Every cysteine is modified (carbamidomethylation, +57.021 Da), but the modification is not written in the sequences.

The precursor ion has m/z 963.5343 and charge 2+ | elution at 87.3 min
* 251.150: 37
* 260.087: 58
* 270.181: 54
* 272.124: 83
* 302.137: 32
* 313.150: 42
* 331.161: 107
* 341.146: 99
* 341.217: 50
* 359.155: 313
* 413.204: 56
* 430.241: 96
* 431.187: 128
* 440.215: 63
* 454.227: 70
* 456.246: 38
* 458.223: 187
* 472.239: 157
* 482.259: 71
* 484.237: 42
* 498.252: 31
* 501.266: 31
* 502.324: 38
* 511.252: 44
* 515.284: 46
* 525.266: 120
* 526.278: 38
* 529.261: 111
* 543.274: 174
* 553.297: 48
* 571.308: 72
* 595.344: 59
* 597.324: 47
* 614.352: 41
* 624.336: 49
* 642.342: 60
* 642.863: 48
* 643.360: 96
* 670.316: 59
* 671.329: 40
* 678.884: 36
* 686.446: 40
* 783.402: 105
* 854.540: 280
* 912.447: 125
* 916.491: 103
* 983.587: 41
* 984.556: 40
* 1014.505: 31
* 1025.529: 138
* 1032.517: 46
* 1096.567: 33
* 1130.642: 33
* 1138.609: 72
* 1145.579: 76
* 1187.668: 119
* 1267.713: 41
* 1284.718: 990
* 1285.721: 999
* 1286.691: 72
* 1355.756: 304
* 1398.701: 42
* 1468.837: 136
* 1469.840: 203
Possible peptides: {"VSDGVIAPGFEPAAIEILK": 0.99}
Elemental formula: C89H144N20O27
Monoisotopic mass: 1925.0510 Da
Mass error: +1.6 ppm
Intensity explained: 65%
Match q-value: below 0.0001
Protein: MGS-like domain-containing protein (SMACR_05730, A0A8S8ZBR0)
Location: 337-355
Organism: Sordaria macrospora
Precursor neutral mass: 1925.054 Da
Residues the ladder does not order: V1-D3, P12-A13, A14-I15, E16-K19
Peaks accounted for: 260.09 = int(SDG), 270.18 = int(GVI), 272.12 = int(DGV), 302.14 = b3, 331.16 = a4, 341.15 = b4-H2O, 341.22 = int(GVIA), 359.16 = b4, 440.22 = b5-H2O, 458.22 = b5, 482.26 = int(PAAIE), 502.32 = y4, 553.30 = b6-H2O, 571.31 = b6, 595.34 = int(PAAIEI), 614.35 = a7, 624.34 = b7-H2O, 642.34 = b7, 642.86 = y12(2+), 686.45 = y6, 854.54 = y8, 983.59 = y9, 1130.64 = y10, 1187.67 = y11, 1284.72 = y12, 1285.72 = y12 M+1, 1355.76 = y13, 1468.84 = y14, 1469.84 = y14 M+1

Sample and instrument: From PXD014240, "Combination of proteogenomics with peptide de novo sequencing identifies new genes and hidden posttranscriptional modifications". Species: Sordaria macrospora. Sample details: strain: R19027 (wild type); genotype: wild type; genome: PRJNA391581; material: mycelium; time: 7 days; medium: BMM liquid medium; method: trypsin digestion, pH 8. The proteins underwent trypsin digestion.